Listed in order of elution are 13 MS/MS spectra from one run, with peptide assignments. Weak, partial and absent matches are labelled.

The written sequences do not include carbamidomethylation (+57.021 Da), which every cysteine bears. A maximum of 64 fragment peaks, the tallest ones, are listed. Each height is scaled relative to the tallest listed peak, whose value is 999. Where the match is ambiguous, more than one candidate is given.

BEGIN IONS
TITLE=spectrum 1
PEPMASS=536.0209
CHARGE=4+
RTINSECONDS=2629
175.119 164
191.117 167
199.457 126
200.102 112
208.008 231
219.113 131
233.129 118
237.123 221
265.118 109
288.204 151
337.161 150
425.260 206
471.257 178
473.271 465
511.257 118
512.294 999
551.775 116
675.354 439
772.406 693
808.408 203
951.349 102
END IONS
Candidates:
#1 AQHHHERPEFVPYSHLR picked at isotope +1, 99%
Peak labels: 175.119 y1, 288.204 y2, 425.260 y3, 512.294 y4, 675.354 y5, 772.406 y6, 200.102 b2, 337.161 b3

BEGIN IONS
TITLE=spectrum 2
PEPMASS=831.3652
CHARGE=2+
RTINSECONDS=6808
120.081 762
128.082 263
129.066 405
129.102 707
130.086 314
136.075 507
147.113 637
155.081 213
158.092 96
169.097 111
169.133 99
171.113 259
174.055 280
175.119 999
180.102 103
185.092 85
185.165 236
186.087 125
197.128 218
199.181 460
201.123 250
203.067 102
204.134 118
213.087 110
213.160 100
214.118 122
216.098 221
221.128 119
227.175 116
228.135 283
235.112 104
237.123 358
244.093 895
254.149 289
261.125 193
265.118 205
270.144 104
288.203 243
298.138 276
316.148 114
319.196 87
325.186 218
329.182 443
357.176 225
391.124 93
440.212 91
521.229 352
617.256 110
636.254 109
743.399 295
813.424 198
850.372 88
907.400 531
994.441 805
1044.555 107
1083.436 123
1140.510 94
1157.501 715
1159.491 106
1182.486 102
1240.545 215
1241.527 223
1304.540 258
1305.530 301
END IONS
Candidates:
#1 GADIM(+15.99)YSGTLDCWR picked at isotope +1, 50%
#2 GADIM(+15.99)YSGTIDCWR picked at isotope +1, 50%
Mass alone cannot separate the I and L versions.
Peak labels (top candidate): 175.119 y1, 521.229 y3, 636.254 y4, 907.400 y7, 994.441 y8, 1157.501 y9, 1304.540 y10, 129.066 b2, 244.093 b3, 357.176 b4, 158.092 y1-NH3, 1240.545 y10-CH4SO, 440.212 b5-CH4SO, 216.098 a3, 329.182 a4, 136.075 Imm-Y

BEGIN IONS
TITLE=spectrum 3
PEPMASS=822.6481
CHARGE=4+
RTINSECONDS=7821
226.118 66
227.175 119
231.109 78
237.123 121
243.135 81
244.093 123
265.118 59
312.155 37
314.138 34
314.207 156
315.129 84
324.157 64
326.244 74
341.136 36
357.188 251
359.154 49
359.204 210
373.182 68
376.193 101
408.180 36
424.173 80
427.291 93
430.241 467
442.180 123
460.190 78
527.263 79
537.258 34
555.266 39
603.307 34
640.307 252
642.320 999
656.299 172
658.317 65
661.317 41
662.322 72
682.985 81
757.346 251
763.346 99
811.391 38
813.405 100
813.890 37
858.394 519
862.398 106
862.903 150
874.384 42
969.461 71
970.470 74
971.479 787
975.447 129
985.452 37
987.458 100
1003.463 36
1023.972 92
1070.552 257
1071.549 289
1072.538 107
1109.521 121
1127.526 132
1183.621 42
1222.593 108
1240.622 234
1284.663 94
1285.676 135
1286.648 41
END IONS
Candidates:
#1 EAAESLGRPSELPPEPTPGYEDDEEFLRR picked at isotope +1, 60%
Peak labels: 763.346 y12++, 862.398 y14++, 975.447 y16++, 1023.972 y17++, 682.985 y17+++, 1127.526 b11, 1240.622 b12, 1109.521 b11-H2O, 555.266 b11-H2O++, 1222.593 b12-H2O, 862.903 y14++ isotope

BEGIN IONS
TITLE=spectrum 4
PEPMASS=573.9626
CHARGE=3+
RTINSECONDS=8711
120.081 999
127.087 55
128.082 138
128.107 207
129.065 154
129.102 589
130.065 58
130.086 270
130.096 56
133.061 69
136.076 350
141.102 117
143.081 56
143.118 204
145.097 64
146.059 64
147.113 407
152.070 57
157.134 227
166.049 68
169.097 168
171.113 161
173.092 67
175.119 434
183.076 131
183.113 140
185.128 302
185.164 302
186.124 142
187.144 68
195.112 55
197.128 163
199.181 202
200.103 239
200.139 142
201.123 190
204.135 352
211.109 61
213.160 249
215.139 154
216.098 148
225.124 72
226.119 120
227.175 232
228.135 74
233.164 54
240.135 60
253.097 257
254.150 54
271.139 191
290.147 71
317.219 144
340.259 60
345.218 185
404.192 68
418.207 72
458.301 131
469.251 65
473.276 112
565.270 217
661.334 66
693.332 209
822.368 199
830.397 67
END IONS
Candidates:
#1 AQAIVTAELEQFQDR picked at isotope +1, 99%
Peak labels: 175.119 y1, 290.147 y2, 418.207 y3, 565.270 y4, 693.332 y5, 822.368 y6, 200.103 b2, 271.139 b3, 183.076 b2-NH3, 404.192 internal QFQ, 120.081 Imm-F

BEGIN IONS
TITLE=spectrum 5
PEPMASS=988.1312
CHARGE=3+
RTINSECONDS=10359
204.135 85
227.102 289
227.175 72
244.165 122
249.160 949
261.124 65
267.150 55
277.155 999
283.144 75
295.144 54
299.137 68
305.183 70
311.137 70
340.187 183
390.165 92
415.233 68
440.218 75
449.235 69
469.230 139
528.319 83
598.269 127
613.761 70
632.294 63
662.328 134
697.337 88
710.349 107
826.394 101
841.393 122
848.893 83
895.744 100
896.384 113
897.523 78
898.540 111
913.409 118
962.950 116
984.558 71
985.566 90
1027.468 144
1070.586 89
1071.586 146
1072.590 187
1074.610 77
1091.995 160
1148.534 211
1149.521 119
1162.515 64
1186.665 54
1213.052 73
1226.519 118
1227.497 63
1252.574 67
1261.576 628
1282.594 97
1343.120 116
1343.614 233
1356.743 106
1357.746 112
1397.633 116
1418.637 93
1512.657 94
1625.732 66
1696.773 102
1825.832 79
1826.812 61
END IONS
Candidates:
#1 IYYPELEEVEALDDTERGEGGFGSTGK picked at isotope +1, 99%
Peak labels: 204.135 y2, 305.183 y3, 449.235 y5, 710.349 y8, 1282.594 y13, 1397.633 y14, 1512.657 y15, 1625.732 y16, 1696.773 y17, 848.893 y17++, 1825.832 y18, 913.409 y18++, 962.950 y19++, 1027.468 y20++, 1091.995 y21++, 1148.534 y22++, 1213.052 y23++, 1261.576 y24++, 841.393 y24+++, 1343.120 y25++, 895.744 y25+++, 277.155 b2, 440.218 b3, 1252.574 y24-H2O++, 249.160 a2, 227.102 internal PE, 261.124 internal YP, 340.187 internal PEL, 390.165 internal YPE, 469.230 internal PELE, 598.269 internal PELEE, 697.337 internal PELEEV, 1343.614 y25++ isotope

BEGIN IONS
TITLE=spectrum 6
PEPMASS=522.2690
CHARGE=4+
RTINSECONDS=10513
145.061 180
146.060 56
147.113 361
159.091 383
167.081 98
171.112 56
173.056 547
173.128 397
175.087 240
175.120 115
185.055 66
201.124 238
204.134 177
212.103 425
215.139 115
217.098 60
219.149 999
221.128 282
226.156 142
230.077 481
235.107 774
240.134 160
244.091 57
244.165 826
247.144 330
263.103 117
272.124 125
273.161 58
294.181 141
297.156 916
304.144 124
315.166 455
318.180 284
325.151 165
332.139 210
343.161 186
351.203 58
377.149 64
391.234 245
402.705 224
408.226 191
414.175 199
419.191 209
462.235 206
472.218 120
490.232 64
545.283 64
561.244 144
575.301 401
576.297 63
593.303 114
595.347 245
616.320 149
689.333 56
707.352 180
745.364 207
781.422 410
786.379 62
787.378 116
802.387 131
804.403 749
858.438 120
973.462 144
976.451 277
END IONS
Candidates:
#1 VTFDTHALVQDLEAHGFGK picked at isotope +1, 90%
Peak labels: 147.113 y1, 204.134 y2, 351.203 y3, 408.226 y4, 545.283 y5, 616.320 y6, 745.364 y7, 201.124 b2, 173.128 a2

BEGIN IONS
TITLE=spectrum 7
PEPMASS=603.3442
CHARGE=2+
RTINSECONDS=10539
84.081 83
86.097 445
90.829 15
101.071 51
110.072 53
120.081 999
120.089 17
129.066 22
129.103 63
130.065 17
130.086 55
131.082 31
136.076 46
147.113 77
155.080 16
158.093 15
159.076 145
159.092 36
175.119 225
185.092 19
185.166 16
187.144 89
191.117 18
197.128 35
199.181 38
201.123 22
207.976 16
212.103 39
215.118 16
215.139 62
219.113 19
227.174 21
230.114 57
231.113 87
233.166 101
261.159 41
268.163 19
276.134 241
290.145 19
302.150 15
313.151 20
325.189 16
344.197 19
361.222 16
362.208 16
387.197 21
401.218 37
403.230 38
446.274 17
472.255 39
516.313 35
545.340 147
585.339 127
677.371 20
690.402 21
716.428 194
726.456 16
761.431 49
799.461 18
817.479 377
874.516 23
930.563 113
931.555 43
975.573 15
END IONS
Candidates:
#1 TGATLALMWLK picked at isotope +1, 95%
Peak labels: 147.113 y1, 446.274 y3, 690.402 y5, 761.431 y6, 874.516 y7, 975.573 y8, 159.076 b2, 230.114 b3, 129.103 y1-H2O, 130.086 y1-NH3, 212.103 b3-H2O, 313.151 b4-H2O, 131.082 a2, 84.081 Imm-K-NH3, 86.097 Imm-L/I, 159.092 Imm-W

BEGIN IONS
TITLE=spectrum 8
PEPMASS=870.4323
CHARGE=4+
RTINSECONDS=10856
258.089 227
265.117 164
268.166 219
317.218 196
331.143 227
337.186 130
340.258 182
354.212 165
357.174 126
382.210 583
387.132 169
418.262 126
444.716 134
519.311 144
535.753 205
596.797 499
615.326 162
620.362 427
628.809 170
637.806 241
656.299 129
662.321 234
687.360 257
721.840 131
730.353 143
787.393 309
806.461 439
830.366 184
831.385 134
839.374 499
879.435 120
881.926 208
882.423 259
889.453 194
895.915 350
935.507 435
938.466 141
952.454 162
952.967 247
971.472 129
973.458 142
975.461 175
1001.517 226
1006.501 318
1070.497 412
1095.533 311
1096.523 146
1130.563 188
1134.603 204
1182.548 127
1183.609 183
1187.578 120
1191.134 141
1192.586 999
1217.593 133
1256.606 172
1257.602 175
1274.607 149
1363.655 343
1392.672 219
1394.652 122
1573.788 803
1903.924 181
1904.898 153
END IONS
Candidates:
#1 HQLHVDTGLEGSWCGLIPIGNPCESVTTTGLK picked at isotope +2, 99%
Peak labels: 317.218 y3, 418.262 y4, 519.311 y5, 620.362 y6, 806.461 y8, 935.507 y9, 1095.533 y10, 1192.586 y11, 596.797 y11++, 1363.655 y13, 1573.788 y15, 787.393 y15++, 615.326 b5, 730.353 b6, 444.716 b8++, 1001.517 b9, 1130.563 b10, 1187.578 b11, 1274.607 b12, 637.806 b12++, 839.374 b15++, 895.915 b16++, 1903.924 b17, 952.454 b17++, 357.174 b6-NH3++, 1256.606 b12-H2O, 1257.602 b12-NH3, 628.809 b12-H2O++, 721.840 b13-H2O++, 830.366 b15-H2O++, 258.089 internal PC, 268.166 internal PIG, 331.143 internal CGL, 382.210 internal PIGN, 387.132 internal PCE

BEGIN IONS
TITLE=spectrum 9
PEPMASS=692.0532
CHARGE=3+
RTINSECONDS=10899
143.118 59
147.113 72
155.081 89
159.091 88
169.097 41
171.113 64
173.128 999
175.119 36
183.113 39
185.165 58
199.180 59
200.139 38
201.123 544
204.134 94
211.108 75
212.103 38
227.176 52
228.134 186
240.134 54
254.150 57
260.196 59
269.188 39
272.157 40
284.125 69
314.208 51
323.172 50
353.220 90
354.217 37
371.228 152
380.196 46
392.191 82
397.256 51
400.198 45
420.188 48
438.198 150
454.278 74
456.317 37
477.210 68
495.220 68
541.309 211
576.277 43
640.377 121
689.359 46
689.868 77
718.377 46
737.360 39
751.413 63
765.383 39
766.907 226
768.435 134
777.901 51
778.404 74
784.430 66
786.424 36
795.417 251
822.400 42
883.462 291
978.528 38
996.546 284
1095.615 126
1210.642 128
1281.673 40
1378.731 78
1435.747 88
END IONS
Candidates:
#1 TVLGIGPGPADVIDQVSGHLK picked at isotope +1, 99%
Peak labels: 147.113 y1, 260.196 y2, 397.256 y3, 454.278 y4, 541.309 y5, 640.377 y6, 768.435 y7, 883.462 y8, 996.546 y9, 1095.615 y10, 1210.642 y11, 1281.673 y12, 1378.731 y13, 689.868 y13++, 1435.747 y14, 718.377 y14++, 766.907 y15++, 795.417 y16++, 201.123 b2, 314.208 b3, 371.228 b4, 978.528 b11, 751.413 y7-NH3, 183.113 b2-H2O, 353.220 b4-H2O, 173.128 a2, 143.118 internal LG-CO, 155.081 internal GP, 169.097 internal PA, 171.113 internal LG, 200.139 internal QV-CO, 212.103 internal GPG, 228.134 internal QV, 284.125 internal PAD, 323.172 internal PGPA, 438.198 internal PGPAD

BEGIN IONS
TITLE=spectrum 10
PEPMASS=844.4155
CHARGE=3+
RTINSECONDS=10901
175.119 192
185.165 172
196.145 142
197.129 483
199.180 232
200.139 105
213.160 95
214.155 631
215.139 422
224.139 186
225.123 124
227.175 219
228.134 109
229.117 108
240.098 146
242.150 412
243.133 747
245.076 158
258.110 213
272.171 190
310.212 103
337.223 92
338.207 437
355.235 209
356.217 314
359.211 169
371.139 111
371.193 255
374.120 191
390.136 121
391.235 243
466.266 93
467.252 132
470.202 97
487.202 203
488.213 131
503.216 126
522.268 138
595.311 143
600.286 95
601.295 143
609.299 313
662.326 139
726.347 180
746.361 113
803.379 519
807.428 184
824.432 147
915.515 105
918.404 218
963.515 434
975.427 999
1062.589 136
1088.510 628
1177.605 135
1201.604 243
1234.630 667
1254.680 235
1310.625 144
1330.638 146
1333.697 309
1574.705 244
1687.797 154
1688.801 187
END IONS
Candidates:
#1 QLLEQMVIDEELLGDGHSYSPR picked at isotope +2, 99%
Peak labels: 175.119 y1, 272.171 y2, 522.268 y4, 609.299 y5, 746.361 y6, 803.379 y7, 918.404 y8, 975.427 y9, 488.213 y9++, 1088.510 y10, 1201.604 y11, 601.295 y11++, 1330.638 y12, 1574.705 y14, 1687.797 y15, 242.150 b2, 355.235 b3, 224.139 b2-H2O, 225.123 b2-NH3, 337.223 b3-H2O, 338.207 b3-NH3, 466.266 b4-H2O, 467.252 b4-NH3, 595.311 b5-NH3, 726.347 b6-NH3, 824.432 b7-H2O, 1310.625 b11-H2O, 214.155 a2, 185.165 internal VI-CO, 199.180 internal LL-CO, 213.160 internal VI, 215.139 internal LE-CO, 227.175 internal LL, 229.117 internal ID, 240.098 internal EQ-H2O, 243.133 internal LE, 245.076 internal DE, 258.110 internal EQ, 356.217 internal LLE, 371.193 internal LEQ, 374.120 internal DEE, 487.202 internal IDEE, 1688.801 y15 isotope

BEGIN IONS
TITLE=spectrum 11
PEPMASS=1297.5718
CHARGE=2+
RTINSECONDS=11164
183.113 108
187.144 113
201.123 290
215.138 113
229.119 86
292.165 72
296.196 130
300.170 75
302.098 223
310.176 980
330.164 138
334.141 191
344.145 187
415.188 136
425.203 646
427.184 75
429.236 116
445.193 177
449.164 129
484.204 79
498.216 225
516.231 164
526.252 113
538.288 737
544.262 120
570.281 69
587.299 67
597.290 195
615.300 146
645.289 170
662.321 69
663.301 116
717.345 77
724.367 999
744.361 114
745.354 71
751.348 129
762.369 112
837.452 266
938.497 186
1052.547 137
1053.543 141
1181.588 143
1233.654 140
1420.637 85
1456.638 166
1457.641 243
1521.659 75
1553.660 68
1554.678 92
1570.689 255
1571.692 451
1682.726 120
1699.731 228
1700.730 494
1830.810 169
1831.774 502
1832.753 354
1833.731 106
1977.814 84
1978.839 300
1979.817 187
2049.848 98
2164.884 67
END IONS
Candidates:
#1 VTLDDAFMEN(+0.98)CDENTLWLDYK picked at isotope +1, 50%
#2 VTLDDAFMENCDENTLWLDYK picked at isotope +2, 40%
Deamidation and a 13C precursor both add about 1 Da.
Peak labels (top candidate): 310.176 y2, 425.203 y3, 538.288 y4, 724.367 y5, 837.452 y6, 938.497 y7, 1052.547 y8, 1181.588 y9, 1456.638 y11, 1700.730 y13, 1831.774 y14, 1978.839 y15, 2049.848 y16, 2164.884 y17, 201.123 b2, 429.236 b4, 544.262 b5, 615.300 b6, 762.369 b7, 292.165 y2-H2O, 1553.660 y12-H2O, 183.113 b2-H2O, 296.196 b3-H2O, 526.252 b5-H2O, 597.290 b6-H2O, 744.361 b7-H2O, 187.144 internal TL-CO, 215.138 internal TL, 229.119 internal LD, 300.170 internal LW, 302.098 internal DDA, 330.164 internal TLD, 334.141 internal DAF, 344.145 internal LDD, 445.193 internal TLDD, 449.164 internal DDAF, 1053.543 y8 isotope, 1457.641 y11 isotope

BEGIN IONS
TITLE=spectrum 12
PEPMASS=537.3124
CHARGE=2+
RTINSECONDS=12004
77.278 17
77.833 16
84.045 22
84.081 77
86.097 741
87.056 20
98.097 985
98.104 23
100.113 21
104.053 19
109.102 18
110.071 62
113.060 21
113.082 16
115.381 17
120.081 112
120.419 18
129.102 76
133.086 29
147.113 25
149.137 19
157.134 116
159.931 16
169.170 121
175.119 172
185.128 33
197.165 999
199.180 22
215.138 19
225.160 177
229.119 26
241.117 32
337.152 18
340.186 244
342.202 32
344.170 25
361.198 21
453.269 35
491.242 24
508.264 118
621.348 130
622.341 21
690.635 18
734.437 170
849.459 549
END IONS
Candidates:
#1 (+26.02)-VVDLLFWR, 85%
Peak labels: 175.119 y1, 361.198 y2, 508.264 y3, 621.348 y4, 734.437 y5, 849.459 y6, 225.160 b2, 340.186 b3, 453.269 b4, 344.170 y2-NH3, 491.242 y3-NH3, 98.097 a1, 197.165 a2, 229.119 internal DL, 342.202 internal DLL, 86.097 Imm-L/I, 120.081 Imm-F

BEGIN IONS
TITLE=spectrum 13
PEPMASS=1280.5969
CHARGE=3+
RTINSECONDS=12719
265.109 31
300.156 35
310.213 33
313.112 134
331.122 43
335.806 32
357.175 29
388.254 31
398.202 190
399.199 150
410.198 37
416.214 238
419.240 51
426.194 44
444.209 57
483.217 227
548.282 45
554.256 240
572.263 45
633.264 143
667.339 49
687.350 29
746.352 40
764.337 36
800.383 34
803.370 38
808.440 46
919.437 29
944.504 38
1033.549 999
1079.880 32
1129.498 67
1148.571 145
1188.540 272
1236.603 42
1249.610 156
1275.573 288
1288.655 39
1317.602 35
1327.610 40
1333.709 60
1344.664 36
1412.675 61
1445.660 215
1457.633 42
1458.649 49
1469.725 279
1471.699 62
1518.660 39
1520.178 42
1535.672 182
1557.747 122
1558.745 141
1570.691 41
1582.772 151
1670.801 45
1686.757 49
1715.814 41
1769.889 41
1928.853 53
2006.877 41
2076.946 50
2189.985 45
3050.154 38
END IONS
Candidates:
#1 EGSGIGAIDPNLDWSHNFTNMLGYTDPQFIELMR picked at isotope +1, 65%
#2 EGSGIGAIDPNLDWSHNFTN(+0.98)MLGYTDPQFIELMR, 10%
#3 EGSGIGAIDPNLDWSHN(+0.98)FTNMLGYTDPQFIELMR, 10%
#4 EGSGIGAIDPN(+0.98)LDWSHNFTNMLGYTDPQFIELMR, 5%
Deamidation and a 13C precursor both add about 1 Da.
Peak labels (top candidate): 419.240 y3, 548.282 y4, 808.440 y6, 1033.549 y8, 1148.571 y9, 1249.610 y10, 1412.675 y11, 1469.725 y12, 1582.772 y13, 2189.985 y18, 1471.699 y24++, 1520.178 y25++, 331.122 b4, 444.209 b5, 572.263 b7, 800.383 b9, 313.112 b4-H2O, 426.194 b5-H2O, 483.217 b6-H2O, 554.256 b7-H2O, 667.339 b8-H2O, 416.214 a5, 300.156 internal AID, 357.175 internal GAID

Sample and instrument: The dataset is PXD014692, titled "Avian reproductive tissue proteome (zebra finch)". Taxon: Taeniopygia guttata. The study characterises the germline-restricted chromosome (GRC) of the zebra finch and tests whether GRC-linked gene paralogs are translated. Testes from seven males and ovaries from two females were analysed by gel-fractionated shotgun proteomics, searching for peptides specific to GRC-linked versus autosomal paralogs. Sample details: run type: fraction series; extract: RIPA buffer protein extract, SDS-PAGE in-gel tryptic digest. Digestion was done with trypsin. For these measurements the instrument was Q Exactive and fragmentation was done by HCD.